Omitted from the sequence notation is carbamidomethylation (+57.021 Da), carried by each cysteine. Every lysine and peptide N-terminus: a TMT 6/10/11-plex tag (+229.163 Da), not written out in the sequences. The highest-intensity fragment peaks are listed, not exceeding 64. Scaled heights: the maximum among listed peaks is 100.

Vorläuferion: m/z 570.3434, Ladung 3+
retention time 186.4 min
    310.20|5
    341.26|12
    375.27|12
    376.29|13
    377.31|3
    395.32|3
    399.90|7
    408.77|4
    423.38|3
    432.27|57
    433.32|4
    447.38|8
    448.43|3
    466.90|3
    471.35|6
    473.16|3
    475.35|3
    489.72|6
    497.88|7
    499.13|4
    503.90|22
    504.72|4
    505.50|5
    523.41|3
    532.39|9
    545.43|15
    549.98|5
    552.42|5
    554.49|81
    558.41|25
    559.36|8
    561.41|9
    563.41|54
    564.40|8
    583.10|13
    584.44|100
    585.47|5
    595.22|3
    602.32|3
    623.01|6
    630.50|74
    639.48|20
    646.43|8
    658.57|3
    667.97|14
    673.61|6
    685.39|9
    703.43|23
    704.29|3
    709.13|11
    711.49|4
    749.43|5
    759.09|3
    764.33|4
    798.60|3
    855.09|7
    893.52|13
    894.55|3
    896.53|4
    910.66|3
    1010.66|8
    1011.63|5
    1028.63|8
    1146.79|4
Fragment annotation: 341.26 (b5 2+) | 375.27 (y3) | 408.77 (y8 2+) | 432.27 (y4) | 433.32 (y4 M+1) | 447.38 (b7 2+) | 471.35 (b3) | 503.90 (b8 2+) | 532.39 (b9 2+) | 545.43 (y5) | 554.49 (y11-H2O 2+) | 563.41 (y11 2+) | 583.10 (b10 2+) | 584.44 (b4) | 585.47 (b4 M+1) | 630.50 (b11-H2O 2+) | 639.48 (b11 2+) | 646.43 (y6) | 667.97 (b12 2+) | 685.39 (y7-H2O) | 703.43 (y7) | 704.29 (y7 M+1) | 711.49 (b13 2+) | 893.52 (b7) | 894.55 (b7 M+1) | 1028.63 (y10)
Assignment: LGALPPDIGTLGSLR (99%)
PTMs: only the fixed ones | Error: -0.1 ppm | Intensity explained: 73% | Backbone bonds with an ion: 10 of 14 | Source protein: Leucine-rich repeat and calponin homology domain-containing protein 4 (LRCH4, O75427) | Protein's organism: Homo sapiens | Precursor neutral mass: 1708.008 Da

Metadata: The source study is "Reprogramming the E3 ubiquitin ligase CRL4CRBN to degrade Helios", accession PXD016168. Origin (species): Homo sapiens. Sample conditions: run type: fraction series; strain: Jurkat; material: cells; health: T-cell acute lymphoblastic leukemia cell line; time: 4 hours; tmt channels: vehicle (DMSO) x3, ALV1 1 µM, ALV2 1 µM; fraction: 24. Enzymatic digestion was performed using trypsin. Precursors were fragmented using CID; instrument: Orbitrap Fusion Lumos. Low-resolution MS/MS; allow 0.5 m/z on fragment masses.